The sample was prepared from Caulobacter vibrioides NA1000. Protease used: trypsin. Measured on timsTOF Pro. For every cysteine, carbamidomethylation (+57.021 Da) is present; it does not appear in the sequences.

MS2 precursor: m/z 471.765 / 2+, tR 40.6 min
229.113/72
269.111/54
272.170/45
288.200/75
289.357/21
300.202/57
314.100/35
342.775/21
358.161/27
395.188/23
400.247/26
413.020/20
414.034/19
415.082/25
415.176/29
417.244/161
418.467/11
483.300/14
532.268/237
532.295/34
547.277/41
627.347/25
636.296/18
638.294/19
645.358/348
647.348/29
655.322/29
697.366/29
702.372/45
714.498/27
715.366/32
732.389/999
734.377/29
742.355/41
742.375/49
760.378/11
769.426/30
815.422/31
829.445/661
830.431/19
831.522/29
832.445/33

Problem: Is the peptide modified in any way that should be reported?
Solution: No modification to report.

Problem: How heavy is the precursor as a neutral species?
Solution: First m/z − 1.00728, then × 2: 941.515 Da.

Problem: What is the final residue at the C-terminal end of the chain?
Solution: Arginine, symbol R.

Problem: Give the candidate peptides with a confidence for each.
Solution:
1) LPSLDELR (very high, 99%)

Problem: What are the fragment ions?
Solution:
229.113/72 unknown
269.111/54 unknown
272.170/45 unknown
288.200/75 y(2)
289.357/21 unknown
300.202/57 unknown
314.100/35 unknown
342.775/21 unknown
358.161/27 internal LDE
395.188/23 unknown
400.247/26 unknown
413.020/20 unknown
414.034/19 unknown
415.082/25 unknown
415.176/29 unknown
417.244/161 y(3)
418.467/11 unknown
483.300/14 unknown
532.268/237 y(4)
532.295/34 unknown
547.277/41 unknown
627.347/25 y(5)-H2O
636.296/18 unknown
638.294/19 unknown
645.358/348 y(5)
647.348/29 unknown
655.322/29 b(6)
697.366/29 unknown
702.372/45 unknown
714.498/27 unknown
715.366/32 y(6)-NH3
732.389/999 y(6)
734.377/29 unknown
742.355/41 unknown
742.375/49 unknown
760.378/11 unknown
769.426/30 unknown
815.422/31 unknown
829.445/661 y(7)
830.431/19 unknown
831.522/29 unknown
832.445/33 unknown

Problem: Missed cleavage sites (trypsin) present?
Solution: No missed cleavages.

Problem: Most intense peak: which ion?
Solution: The signal at m/z 732.389 corresponds to y(6), namely the last 6 residues (SLDELR), charge 1+.

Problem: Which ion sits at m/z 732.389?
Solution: The annotation at m/z 732.389 is y(6), which stands for the last 6 residues (SLDELR), charge 1+.

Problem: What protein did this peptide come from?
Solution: Large ribosomal subunit protein uL10 (rplJ, B8GZW1), residues 127 to 134.